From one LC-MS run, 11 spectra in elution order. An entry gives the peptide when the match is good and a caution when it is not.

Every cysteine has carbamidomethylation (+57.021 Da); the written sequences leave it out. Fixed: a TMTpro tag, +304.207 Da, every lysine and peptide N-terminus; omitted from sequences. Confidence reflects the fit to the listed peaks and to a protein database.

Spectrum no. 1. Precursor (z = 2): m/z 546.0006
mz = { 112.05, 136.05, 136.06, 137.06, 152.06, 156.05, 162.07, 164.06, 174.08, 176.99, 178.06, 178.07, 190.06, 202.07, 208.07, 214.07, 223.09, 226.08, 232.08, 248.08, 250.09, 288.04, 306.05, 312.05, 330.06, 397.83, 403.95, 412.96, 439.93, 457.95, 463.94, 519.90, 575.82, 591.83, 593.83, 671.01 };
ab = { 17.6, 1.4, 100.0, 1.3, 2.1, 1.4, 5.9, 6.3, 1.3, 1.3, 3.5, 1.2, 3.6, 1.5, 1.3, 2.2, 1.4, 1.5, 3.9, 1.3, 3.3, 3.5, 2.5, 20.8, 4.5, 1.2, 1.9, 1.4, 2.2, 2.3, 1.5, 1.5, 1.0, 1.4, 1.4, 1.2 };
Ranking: not identified

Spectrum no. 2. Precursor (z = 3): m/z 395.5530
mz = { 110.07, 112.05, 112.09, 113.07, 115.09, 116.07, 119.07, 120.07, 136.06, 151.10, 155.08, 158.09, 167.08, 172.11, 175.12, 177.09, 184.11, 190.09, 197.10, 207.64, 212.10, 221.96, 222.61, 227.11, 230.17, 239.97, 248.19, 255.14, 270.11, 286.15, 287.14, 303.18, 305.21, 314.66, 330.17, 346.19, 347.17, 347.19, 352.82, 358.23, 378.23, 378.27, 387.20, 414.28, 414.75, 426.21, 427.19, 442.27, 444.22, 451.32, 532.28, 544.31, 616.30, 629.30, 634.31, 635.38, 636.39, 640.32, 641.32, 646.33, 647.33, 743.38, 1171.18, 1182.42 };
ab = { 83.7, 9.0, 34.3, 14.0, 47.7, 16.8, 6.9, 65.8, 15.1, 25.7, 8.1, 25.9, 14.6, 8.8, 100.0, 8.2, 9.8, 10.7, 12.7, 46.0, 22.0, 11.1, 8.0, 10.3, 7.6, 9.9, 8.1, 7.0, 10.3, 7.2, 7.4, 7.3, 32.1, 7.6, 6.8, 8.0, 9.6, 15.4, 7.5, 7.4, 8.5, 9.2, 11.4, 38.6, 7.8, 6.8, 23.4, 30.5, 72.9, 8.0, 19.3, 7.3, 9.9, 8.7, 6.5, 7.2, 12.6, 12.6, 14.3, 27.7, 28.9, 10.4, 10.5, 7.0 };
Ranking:
  HPNTQQR: 85%
Marked peaks: {"y1": 175.12, "imm H": 110.07, "a1": 414.28, "imm R-NH3": 112.09, "tag ion": 305.21, "b1": 442.27, "y5": 646.33, "y1-NH3": 158.09, "y4": 532.28, "y6": 743.38, "y5-NH3": 629.30, "y5-H2O^2": 314.66, "y2": 303.18, "y2-NH3": 286.15}

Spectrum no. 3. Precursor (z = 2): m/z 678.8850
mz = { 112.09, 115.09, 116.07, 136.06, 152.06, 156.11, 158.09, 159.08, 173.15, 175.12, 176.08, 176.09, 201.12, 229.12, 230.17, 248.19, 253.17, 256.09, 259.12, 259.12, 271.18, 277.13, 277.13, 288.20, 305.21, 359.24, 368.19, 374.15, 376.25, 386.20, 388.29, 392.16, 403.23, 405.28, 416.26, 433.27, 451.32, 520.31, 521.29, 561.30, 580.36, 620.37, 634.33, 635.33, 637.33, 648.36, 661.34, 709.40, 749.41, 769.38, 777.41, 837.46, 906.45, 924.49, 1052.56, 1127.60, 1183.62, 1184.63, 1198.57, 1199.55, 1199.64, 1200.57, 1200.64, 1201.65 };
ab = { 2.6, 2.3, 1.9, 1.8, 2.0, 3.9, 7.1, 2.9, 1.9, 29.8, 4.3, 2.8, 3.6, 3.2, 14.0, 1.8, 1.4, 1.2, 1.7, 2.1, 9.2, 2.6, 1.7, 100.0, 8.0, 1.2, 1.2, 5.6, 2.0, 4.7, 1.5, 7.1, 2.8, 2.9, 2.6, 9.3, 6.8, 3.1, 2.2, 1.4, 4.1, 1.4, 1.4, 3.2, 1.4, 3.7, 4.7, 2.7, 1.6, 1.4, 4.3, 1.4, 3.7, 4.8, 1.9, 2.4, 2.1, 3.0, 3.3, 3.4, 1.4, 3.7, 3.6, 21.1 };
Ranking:
  SQGAEEK: 30%
  QSGAEEK: 5%
The order of two neighbouring residues is in doubt.
Marked peaks under the best match: {"tag ion": 305.21, "y1": 451.32, "b5": 777.41, "y2": 580.36, "b6": 906.45, "b4": 648.36, "b2": 520.31, "y3": 709.40, "a5": 749.41, "y5": 837.46, "a4": 620.37}

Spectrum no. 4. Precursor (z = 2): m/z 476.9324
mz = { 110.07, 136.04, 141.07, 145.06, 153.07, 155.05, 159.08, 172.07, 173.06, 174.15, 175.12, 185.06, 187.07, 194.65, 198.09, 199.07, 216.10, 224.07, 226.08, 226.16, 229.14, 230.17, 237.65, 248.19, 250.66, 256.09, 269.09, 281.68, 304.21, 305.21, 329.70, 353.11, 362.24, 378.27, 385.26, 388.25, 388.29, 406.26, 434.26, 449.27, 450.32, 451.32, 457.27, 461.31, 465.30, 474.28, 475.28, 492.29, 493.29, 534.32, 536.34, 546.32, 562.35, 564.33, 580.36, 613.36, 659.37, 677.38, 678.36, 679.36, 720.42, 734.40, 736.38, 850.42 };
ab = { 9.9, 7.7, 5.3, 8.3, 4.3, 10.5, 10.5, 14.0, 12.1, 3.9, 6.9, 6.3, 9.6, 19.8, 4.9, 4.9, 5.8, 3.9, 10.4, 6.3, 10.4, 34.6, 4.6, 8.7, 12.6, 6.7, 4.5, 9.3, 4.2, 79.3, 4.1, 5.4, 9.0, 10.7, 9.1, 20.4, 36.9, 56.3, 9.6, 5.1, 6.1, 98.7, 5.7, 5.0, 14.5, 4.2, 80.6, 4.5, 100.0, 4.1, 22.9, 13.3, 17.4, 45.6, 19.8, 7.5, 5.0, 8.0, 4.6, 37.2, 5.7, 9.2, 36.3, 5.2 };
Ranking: unknown

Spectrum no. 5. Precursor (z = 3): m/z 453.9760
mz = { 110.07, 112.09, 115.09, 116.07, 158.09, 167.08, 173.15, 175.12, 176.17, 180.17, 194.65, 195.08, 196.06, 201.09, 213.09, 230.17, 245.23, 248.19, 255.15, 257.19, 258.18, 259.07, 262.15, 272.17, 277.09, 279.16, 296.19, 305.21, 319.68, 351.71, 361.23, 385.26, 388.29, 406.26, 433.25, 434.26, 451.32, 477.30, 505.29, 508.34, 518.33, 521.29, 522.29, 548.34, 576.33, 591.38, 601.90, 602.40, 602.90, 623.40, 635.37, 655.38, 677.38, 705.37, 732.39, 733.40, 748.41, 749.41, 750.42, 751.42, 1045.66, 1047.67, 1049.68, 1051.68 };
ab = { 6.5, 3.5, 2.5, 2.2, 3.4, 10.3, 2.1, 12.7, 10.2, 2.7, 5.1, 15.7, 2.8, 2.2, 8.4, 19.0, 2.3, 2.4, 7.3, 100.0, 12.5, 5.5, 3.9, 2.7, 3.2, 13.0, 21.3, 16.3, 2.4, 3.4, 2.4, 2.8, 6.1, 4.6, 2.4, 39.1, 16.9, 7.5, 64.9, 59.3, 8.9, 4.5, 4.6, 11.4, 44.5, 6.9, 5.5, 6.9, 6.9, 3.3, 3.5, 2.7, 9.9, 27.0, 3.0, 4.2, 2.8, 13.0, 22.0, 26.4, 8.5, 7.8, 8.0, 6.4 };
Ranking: not identified

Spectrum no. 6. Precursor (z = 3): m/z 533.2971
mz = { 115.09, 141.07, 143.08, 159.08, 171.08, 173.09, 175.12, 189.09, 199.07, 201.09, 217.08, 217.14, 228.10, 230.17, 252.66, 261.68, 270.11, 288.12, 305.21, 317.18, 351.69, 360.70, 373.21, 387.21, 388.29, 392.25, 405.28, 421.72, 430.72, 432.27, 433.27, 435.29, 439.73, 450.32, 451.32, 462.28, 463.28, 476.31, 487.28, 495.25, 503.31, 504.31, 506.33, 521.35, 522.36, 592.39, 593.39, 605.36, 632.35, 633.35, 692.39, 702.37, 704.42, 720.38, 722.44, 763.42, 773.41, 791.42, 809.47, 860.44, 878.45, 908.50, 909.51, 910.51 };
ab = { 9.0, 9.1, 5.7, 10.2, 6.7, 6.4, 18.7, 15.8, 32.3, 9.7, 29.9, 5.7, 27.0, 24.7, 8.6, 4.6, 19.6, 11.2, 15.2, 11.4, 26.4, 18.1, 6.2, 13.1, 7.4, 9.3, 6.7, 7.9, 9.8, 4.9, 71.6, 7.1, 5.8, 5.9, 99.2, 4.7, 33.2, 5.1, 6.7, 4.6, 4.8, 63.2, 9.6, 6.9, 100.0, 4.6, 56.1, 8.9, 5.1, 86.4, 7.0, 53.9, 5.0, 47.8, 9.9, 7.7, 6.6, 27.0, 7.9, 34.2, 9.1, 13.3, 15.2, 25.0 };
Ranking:
  QATNNNEAK: 50%
Marked peaks: {"y2": 522.36, "y1": 451.32, "b1": 433.27, "b2": 504.31, "b4-NH3": 702.37, "tag ion": 305.21, "b3": 605.36, "a1": 405.28, "b2-NH3": 487.28, "a2": 476.31, "y2^2": 261.68}

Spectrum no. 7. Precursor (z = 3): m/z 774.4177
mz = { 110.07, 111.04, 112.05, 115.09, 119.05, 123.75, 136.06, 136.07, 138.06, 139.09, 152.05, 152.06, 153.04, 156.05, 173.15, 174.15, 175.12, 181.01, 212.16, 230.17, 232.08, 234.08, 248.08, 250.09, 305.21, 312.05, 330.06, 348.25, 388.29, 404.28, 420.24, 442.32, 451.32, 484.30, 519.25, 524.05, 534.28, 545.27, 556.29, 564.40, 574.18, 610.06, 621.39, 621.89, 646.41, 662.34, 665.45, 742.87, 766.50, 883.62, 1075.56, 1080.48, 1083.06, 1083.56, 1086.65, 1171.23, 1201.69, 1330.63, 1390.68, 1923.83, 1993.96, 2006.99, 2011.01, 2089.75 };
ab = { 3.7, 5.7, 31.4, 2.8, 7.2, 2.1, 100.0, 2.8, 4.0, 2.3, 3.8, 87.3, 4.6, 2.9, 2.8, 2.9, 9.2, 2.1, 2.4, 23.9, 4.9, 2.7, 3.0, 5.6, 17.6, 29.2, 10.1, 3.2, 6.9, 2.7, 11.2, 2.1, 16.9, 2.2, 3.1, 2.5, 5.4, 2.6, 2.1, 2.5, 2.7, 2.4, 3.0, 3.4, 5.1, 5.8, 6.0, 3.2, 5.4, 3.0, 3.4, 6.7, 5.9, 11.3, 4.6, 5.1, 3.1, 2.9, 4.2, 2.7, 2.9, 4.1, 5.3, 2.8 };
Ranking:
  DNGASTDDSAAEKK: 85%
Marked peaks: {"tag ion": 305.21, "y1": 451.32, "b1": 420.24, "b8": 1080.48, "b4": 662.34, "b2": 534.28, "y6^2 isotope": 621.89, "y2": 883.62, "y6^2": 621.39, "y2^2": 442.32}

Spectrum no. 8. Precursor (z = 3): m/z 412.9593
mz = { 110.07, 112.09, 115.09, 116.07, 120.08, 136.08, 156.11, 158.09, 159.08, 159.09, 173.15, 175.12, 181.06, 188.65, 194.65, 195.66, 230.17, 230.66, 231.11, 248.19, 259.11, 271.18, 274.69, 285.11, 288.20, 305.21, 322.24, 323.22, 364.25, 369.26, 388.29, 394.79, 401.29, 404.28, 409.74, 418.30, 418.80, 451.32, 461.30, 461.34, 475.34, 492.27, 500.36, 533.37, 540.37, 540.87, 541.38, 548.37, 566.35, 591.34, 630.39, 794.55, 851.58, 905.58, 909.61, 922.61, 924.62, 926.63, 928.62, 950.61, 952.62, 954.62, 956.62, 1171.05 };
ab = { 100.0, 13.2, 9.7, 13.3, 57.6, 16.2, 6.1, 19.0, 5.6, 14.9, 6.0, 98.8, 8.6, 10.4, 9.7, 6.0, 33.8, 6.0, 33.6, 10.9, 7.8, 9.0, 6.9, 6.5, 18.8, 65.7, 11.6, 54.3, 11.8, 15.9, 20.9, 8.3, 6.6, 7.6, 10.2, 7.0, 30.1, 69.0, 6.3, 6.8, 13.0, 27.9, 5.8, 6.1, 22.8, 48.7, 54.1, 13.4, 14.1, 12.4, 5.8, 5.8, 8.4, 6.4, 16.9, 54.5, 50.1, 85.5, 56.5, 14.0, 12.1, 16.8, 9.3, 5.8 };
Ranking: no confident match

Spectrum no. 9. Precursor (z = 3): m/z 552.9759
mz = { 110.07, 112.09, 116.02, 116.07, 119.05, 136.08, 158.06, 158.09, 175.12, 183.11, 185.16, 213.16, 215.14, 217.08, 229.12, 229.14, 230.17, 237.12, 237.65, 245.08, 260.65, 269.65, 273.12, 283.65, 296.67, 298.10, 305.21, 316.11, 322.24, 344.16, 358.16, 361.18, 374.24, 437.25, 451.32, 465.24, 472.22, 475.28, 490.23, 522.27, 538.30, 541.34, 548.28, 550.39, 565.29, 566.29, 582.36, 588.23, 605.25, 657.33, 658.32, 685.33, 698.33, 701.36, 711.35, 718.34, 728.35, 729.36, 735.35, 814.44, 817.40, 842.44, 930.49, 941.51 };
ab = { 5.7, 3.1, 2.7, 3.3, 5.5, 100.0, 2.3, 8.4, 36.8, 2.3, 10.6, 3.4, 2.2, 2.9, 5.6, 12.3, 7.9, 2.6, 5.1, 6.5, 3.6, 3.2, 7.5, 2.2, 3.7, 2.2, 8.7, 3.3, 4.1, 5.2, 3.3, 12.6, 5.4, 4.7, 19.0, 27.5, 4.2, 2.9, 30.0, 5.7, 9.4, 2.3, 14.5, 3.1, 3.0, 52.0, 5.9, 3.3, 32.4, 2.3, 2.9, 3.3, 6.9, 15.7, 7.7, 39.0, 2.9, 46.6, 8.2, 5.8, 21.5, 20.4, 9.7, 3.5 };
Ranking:
  EDGELNLMK: 25%
Marked peaks: {"y1": 451.32, "tag ion": 305.21, "b4": 735.35, "y2": 582.36}
Likely also present: CTYLVLDEADR [z=3] - y1 175.12, y3 361.18, y4 490.23, b2 566.29, y5 605.25, y6 718.34, b3 729.36, y7 817.40, b4 842.44, y8 930.49, b5 941.51

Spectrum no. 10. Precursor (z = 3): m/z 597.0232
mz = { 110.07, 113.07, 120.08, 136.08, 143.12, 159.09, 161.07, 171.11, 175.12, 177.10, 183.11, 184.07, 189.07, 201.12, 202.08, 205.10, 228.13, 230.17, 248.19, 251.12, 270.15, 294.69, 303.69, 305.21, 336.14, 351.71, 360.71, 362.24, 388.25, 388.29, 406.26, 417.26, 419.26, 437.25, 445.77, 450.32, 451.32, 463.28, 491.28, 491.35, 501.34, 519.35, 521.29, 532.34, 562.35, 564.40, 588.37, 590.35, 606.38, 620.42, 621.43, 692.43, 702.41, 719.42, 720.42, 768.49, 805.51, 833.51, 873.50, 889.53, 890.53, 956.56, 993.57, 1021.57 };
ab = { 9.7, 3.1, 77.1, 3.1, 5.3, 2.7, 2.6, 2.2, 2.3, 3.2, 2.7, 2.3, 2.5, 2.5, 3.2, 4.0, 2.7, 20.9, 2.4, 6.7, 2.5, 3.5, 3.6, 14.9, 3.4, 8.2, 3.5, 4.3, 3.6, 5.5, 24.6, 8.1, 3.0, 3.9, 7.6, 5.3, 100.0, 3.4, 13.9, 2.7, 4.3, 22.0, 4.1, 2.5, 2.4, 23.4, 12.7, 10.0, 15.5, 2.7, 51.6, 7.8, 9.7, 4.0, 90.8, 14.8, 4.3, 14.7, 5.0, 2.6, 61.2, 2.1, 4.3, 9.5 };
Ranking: not identified

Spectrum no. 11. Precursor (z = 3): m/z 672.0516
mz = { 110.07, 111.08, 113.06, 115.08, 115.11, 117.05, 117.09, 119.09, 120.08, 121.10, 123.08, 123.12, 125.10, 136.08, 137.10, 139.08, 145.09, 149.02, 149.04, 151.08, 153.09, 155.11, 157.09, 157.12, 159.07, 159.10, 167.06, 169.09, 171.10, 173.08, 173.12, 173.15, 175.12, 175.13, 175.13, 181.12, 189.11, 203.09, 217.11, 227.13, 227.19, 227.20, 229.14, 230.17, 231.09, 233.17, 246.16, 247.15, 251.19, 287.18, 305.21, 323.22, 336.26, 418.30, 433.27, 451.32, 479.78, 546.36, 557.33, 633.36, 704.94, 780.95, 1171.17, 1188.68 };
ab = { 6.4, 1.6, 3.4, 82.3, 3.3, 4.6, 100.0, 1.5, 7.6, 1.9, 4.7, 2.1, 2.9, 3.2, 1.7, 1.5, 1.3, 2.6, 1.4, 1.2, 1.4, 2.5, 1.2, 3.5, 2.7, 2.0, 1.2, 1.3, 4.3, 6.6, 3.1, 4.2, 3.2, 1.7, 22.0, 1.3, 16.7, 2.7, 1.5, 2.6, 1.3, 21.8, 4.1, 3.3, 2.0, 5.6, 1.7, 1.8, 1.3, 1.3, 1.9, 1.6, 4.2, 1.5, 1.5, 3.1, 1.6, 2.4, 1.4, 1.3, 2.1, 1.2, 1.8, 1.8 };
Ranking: unassigned

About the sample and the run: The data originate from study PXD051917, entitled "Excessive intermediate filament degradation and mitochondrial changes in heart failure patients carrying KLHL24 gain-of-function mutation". The sample was obtained from Homo sapiens. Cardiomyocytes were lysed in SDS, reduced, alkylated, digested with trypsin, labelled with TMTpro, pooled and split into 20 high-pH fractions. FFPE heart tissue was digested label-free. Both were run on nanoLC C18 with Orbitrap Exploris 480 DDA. The peptides come from proteins digested with trypsin. Data were collected with HCD fragmentation on Orbitrap Exploris 480.